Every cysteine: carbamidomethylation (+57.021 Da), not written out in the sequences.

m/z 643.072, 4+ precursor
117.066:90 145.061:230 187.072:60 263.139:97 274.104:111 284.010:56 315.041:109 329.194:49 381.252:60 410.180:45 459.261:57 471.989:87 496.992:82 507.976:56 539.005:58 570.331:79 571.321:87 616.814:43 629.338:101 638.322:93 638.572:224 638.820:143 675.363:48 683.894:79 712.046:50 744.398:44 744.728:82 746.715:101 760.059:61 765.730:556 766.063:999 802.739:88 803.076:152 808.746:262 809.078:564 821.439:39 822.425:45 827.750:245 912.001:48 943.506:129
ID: SGEGSQHPFGAM[Oxidation]NIVRTPSVAQIGI
Confidence in the match: 60%
Also possible: anything else, 40%
Observed mass: 2568.259 Da
Identified fragments: {"y19 3+": 675.363, "y22 3+": 766.063, "y23 3+": 809.078, "b2": 145.061, "b3": 274.104, "a2": 117.066, "p-H2O 4+": 638.572, "p-NH3 4+": 638.820, "int GE": 187.072, "int GSQH": 410.180}

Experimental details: This one is from Homo sapiens. Fragmentation: HCD.